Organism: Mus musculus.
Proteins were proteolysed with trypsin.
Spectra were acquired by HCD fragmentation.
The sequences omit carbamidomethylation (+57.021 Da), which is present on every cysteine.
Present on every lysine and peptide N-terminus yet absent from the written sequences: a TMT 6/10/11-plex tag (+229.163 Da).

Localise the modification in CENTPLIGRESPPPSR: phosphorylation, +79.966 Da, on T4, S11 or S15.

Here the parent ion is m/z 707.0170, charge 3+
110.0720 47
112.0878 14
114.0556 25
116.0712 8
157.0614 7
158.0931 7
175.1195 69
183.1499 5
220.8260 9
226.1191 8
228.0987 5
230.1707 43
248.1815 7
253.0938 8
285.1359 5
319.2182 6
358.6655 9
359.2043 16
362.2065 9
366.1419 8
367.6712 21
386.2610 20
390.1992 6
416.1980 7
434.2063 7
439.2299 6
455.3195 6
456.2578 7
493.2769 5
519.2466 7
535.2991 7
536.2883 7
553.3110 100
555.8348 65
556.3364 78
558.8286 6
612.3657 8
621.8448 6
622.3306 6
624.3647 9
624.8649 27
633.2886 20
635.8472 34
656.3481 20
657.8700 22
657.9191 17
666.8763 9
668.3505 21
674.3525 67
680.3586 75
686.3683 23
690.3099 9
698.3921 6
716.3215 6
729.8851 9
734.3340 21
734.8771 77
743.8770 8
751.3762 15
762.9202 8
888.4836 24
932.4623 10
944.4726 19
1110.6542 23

It is on S11, making the peptide CENTPLIGRES[Phospho]PPPSR. On the basis of y3+ at 359.2043, y4+ at 456.2578 and y5+ at 553.3110, the site that fits is S11, not S15. A fit to b9++ at 635.8472, b4+ at 734.3340 and b6+ at 944.4726 is obtained with S11 and not with T4.

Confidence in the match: 99%
Labelled peaks: immonium R-NH3 = 112.0878; y1-NH3+ = 158.0931; y1+ = 175.1195; intact tag = 230.1707; y3+ = 359.2043; a1+ = 362.2065; b1+ = 390.1992; y4-NH3+ = 439.2299; y4+ = 456.2578; b2+ = 519.2466; y5-H2O+ = 535.2991; y5-NH3+ = 536.2883; y5+ = 553.3110; y6-H3PO4+ = 622.3306; b3+ = 633.2886; b9++ = 635.8472; p-H3PO4+++ = 674.3525; b4-H2O+ = 716.3215; b4+ = 734.3340; b11-H3PO4++ = 734.8771; y13++ = 743.8770; y7-H3PO4+ = 751.3762; b6+ = 944.4726